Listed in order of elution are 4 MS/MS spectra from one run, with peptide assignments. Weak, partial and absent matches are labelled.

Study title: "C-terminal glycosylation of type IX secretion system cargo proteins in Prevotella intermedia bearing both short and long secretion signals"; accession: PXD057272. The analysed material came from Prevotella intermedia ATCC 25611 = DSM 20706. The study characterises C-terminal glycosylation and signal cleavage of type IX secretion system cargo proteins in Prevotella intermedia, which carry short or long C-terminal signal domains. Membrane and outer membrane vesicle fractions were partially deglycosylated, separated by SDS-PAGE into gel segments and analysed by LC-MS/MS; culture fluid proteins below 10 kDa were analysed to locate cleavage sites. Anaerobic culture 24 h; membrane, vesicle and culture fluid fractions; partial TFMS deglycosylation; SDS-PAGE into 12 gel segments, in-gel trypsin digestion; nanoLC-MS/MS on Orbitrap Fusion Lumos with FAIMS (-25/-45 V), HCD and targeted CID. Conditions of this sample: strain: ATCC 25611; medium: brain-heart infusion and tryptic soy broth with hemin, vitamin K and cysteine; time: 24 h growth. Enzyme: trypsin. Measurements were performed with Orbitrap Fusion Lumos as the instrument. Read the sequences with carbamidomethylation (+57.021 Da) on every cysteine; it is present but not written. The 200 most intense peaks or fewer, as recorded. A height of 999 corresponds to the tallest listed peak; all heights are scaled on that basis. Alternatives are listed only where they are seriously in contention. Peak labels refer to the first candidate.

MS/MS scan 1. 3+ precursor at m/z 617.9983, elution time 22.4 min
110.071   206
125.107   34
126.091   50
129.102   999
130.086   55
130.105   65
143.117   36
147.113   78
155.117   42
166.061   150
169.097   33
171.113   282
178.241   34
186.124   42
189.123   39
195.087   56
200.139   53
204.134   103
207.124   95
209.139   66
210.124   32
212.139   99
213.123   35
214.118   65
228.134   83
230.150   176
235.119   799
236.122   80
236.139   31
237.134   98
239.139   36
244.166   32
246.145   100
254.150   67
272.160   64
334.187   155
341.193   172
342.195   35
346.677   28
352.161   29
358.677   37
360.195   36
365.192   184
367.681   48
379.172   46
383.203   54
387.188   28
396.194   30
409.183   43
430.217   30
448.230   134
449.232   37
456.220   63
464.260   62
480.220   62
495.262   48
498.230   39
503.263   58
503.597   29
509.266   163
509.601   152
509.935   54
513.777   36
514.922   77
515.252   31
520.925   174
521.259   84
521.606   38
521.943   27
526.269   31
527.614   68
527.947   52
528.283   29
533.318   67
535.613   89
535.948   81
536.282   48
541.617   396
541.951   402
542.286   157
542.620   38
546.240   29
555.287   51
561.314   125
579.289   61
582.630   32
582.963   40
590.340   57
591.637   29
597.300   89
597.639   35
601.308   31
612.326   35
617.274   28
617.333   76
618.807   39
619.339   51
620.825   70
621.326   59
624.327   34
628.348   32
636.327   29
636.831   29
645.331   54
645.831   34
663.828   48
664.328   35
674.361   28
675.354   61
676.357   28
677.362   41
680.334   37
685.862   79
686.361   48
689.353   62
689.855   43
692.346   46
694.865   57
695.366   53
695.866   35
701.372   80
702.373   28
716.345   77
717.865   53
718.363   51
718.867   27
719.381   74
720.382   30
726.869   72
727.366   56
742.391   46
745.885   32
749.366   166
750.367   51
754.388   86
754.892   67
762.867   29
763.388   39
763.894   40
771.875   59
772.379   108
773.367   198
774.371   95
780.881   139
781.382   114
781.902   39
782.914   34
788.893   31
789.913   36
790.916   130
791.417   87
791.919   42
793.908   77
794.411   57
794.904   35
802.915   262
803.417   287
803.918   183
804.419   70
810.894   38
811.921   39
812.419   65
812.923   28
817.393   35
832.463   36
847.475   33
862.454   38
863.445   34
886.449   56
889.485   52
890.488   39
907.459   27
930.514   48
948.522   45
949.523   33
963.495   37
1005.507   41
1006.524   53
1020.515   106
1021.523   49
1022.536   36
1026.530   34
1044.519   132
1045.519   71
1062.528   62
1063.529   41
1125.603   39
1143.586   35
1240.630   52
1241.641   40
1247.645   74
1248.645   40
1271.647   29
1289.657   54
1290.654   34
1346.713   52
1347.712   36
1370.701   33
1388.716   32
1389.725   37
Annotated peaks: -
Putative IDs: not identified
Neutral mass: 1850.973 Da

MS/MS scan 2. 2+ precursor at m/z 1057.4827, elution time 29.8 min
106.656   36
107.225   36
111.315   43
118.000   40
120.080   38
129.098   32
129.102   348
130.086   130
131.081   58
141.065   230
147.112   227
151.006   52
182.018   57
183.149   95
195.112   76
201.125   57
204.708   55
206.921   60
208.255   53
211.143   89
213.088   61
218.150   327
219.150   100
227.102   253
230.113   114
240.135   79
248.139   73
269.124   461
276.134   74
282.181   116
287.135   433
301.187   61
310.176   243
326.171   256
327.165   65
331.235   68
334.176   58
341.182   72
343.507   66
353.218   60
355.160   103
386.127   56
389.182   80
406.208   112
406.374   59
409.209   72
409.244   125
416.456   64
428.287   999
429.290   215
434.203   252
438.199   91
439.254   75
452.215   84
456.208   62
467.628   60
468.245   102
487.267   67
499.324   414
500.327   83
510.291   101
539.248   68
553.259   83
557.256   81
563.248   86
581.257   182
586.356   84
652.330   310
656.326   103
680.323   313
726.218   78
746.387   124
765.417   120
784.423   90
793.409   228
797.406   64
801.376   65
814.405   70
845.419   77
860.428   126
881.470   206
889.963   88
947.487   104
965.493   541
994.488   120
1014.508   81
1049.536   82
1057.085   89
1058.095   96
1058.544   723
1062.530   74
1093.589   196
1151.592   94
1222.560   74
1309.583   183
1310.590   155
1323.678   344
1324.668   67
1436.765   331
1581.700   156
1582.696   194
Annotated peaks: 147.112 y1; 218.150 y2; 331.235 y3; 428.287 y4; 499.324 y5; 586.356 y6; 746.387 y7; 860.428 y8; 1062.530 y10; 1222.560 y11; 1309.583 y12; 1581.700 y15; 287.135 b3; 434.203 b4; 129.102 y1-H2O; 130.086 y1-NH3; 201.125 y2-NH3; 141.065 b2-H2O; 269.124 b3-H2O; 131.081 a2; 406.208 a4; 282.181 int. API; 334.176 int. FVS; 353.218 int. APIA; 120.080 immonium F; 429.290 y4 iso1; 500.327 y5 iso1; 1310.590 y12 iso1; 1582.696 y15 iso1
Putative IDs:
* GTQFVSNASCTTNCSAPIAK: medium
Neutral mass: 2112.951 Da

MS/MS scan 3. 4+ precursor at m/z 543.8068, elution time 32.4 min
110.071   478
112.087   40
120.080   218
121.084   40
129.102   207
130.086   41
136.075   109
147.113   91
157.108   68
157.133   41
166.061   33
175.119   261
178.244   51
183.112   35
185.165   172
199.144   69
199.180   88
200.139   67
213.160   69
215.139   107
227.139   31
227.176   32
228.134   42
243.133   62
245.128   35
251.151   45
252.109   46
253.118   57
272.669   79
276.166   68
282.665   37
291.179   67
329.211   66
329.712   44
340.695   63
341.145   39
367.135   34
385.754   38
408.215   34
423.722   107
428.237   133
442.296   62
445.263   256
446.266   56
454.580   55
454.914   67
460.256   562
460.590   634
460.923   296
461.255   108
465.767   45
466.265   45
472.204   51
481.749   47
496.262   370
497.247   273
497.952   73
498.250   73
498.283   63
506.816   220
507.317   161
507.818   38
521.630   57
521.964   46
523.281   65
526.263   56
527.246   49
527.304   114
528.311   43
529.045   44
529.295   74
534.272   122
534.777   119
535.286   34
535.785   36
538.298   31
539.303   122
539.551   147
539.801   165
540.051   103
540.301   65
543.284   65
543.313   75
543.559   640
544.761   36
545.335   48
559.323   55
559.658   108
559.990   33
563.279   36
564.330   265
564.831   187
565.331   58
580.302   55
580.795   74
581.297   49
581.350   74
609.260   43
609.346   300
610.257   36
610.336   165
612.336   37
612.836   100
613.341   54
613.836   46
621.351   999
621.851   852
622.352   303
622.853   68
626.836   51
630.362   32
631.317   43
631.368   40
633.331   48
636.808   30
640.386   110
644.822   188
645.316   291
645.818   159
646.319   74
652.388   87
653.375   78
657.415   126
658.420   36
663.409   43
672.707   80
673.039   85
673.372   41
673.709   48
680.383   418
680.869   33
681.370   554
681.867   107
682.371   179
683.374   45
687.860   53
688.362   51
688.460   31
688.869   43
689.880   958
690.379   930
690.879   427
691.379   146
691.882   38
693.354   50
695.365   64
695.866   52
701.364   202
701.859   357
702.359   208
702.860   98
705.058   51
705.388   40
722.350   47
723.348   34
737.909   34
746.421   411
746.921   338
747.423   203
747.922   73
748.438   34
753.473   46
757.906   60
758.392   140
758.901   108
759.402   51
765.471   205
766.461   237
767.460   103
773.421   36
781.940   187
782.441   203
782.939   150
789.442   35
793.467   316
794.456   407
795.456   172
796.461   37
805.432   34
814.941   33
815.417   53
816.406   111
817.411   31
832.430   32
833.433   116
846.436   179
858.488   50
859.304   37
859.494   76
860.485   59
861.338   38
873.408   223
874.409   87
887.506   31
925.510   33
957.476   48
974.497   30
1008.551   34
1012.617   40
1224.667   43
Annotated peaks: 175.119 y1; 130.086 y3^3; 445.263 y4; 272.669 y5^2; 657.415 y6; 329.211 y6^2; 385.754 y7^2; 442.296 y8^2; 1012.617 y9; 506.816 y9^2; 564.330 y10^2; 621.351 y11^2; 689.880 y12^2; 460.256 y12^3; 746.421 y13^2; 497.952 y13^3; 781.940 y14^2; 521.630 y14^3; 559.323 y15^3; 496.262 b5; 609.346 b6; 680.383 b7; 340.695 b7^2; 793.467 b8; 465.767 b9^2; 580.302 b11^2; 644.822 b12^2; 701.364 b13^2; 757.906 b14^2; 157.108 y1-H2O; 428.237 y4-NH3; 527.304 y5-NH3; 640.386 y6-NH3; 753.473 y7-NH3; 1224.667 y11-NH3; 612.836 y11-NH3^2; 680.869 y12-H2O^2; 681.370 y12-NH3^2; 737.909 y13-NH3^2; 773.421 y14-NH3^2; 581.350 a6; 652.388 a7; 765.471 a8; 539.303 p-NH3^4; 543.559 p^4; 185.165 int. LV-CO; 199.180 int. LI-CO; 200.139 int. NI-CO; 213.160 int. LV; 215.139 int. EL-CO; 227.176 int. LI; 228.134 int. NI; 243.133 int. EL; 251.151 int. IH; 252.109 int. HN; 367.135 int. HND; 472.204 int. NDEL; 110.071 immonium H; 112.087 immonium R-NH3; 329.712 y6^2 iso1; 446.266 y4 iso1; 460.590 y12^3 iso1; 460.923 y12^3 iso2; 461.255 y12^3 iso3; 466.265 b9^2 iso1; 498.283 y13^3 iso1; 507.317 y9^2 iso1; 507.818 y9^2 iso2; 521.964 y14^3 iso1; 528.311 y5-NH3 iso1; 539.551 p-NH3^4 iso1; 539.801 p-NH3^4 iso2; 540.051 p-NH3^4 iso3; 559.658 y15^3 iso1; 559.990 y15^3 iso2; 564.831 y10^2 iso1; 565.331 y10^2 iso2; 613.341 y11-NH3^2 iso1; 621.851 y11^2 iso1; 622.352 y11^2 iso2; 622.853 y11^2 iso3; 658.420 y6 iso1; 681.867 y12-NH3^2 iso1; 690.379 y12^2 iso1; 690.879 y12^2 iso2; 691.379 y12^2 iso3; 701.859 b13^2 iso1; 702.359 b13^2 iso2; 702.860 b13^2 iso3; 746.921 y13^2 iso1; 747.423 y13^2 iso2; 747.922 y13^2 iso3; 782.441 y14^2 iso1; 782.939 y14^2 iso2
Putative IDs:
* RPAGNIAIHNDELILVGGRR as its M+1 isotope: fairly high
Protein: Uncharacterized protein (D2S45_08485, A0A3R8HI37); Neutral mass: 2171.198 Da (M+1 peak)

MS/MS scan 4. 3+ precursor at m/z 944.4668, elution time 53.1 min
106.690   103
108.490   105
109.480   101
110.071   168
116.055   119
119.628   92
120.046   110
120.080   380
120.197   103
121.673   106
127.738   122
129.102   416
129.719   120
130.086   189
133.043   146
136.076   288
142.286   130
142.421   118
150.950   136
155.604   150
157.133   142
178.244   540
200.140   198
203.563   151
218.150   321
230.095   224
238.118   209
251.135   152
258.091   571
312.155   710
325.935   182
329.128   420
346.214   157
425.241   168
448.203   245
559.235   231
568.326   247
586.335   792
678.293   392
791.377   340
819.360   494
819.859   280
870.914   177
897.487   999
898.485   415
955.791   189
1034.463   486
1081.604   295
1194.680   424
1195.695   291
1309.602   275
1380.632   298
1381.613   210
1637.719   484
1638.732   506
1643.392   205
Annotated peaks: 218.150 y2; 448.203 y4; 678.293 y6; 791.377 y7; 1034.463 y9; 1309.602 y11; 1380.632 y12; 1637.719 y14; 819.360 y14^2; 200.140 b2; 586.335 b5; 897.487 b8; 1081.604 b10; 1194.680 b11; 129.102 y1-H2O; 130.086 y1-NH3; 568.326 b5-H2O; 230.095 int. PC-CO; 258.091 int. PC; 312.155 int. PVD; 329.128 int. PCA; 425.241 int. IPVD; 120.080 immonium F; 133.043 immonium C(cam); 819.859 y14^2 iso1; 898.485 b8 iso1; 1638.732 y14 iso1
Putative IDs:
* KAWSIPVDIALPCAFQNELSE[Methyl]DDAK: medium
Neutral mass: 2830.379 Da